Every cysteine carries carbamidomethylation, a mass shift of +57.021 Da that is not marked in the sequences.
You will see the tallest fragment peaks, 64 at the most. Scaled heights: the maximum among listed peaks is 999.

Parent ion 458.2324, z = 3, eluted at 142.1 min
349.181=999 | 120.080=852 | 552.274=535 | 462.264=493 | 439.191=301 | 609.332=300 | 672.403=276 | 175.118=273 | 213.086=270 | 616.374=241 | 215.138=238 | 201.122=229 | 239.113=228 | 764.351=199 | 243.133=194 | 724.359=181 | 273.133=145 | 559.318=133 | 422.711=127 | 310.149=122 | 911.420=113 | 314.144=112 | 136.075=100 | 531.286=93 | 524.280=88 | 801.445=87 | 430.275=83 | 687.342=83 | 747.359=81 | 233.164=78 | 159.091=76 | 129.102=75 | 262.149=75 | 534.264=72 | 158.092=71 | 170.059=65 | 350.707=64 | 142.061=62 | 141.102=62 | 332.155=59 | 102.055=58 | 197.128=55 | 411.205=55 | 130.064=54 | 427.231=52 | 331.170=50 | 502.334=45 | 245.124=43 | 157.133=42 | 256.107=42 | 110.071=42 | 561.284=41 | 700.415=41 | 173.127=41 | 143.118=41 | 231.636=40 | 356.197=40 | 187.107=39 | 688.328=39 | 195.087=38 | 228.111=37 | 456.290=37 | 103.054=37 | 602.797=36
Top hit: THAELPDFISSR
Est. probability: 0.99
Modifications: none
Elemental formula: C60H93N17O20
Error: -2.1 ppm
Bond coverage: 10 of 11
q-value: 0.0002
Observed mass: 1371.675 Da
Stretches of unproven order: T1-H2
Matched peaks:
349.181=999 <y3> | 120.080=852 <imm(F)> | 552.274=535 <b5> | 462.264=493 <y4> | 439.191=301 <b4> | 609.332=300 <y5> | 672.403=276 <?> | 175.118=273 <y1> | 213.086=270 <internal PD> | 616.374=241 <?> | 215.138=238 <internal EL-28> | 201.122=229 <internal IS> | 239.113=228 <b2> | 764.351=199 <b7> | 243.133=194 <internal EL> | 724.359=181 <y6> | 273.133=145 <?> | 559.318=133 <?> | 422.711=127 <?> | 310.149=122 <b3> | 911.420=113 <b8> | 314.144=112 <?> | 136.075=100 <?> | 531.286=93 <?> | 524.280=88 <a5> | 801.445=87 <?> | 430.275=83 <?> | 687.342=83 <?> | 747.359=81 <?> | 233.164=78 <?> | 159.091=76 <?> | 129.102=75 <?> | 262.149=75 <y2> | 534.264=72 <b5-18> | 158.092=71 <y1-17> | 170.059=65 <?> | 350.707=64 <?> | 142.061=62 <?> | 141.102=62 <?> | 332.155=59 <y3-17> | 102.055=58 <imm(E)> | 197.128=55 <?> | 411.205=55 <y7^2+> | 130.064=54 <?> | 427.231=52 <?> | 331.170=50 <y3-18> | 502.334=45 <?> | 245.124=43 <y2-17> | 157.133=42 <?> | 256.107=42 <?> | 110.071=42 <imm(H)> | 561.284=41 <?> | 700.415=41 <?> | 173.127=41 <internal IS-28> | 143.118=41 <?> | 231.636=40 <y4^2+> | 356.197=40 <?> | 187.107=39 <?> | 688.328=39 <?> | 195.087=38 <?> | 228.111=37 <?> | 456.290=37 <?> | 103.054=37 <?> | 602.797=36 <?>

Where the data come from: Protein digestion was performed with trypsin. For these measurements the instrument was Q Exactive and fragmentation was done by HCD.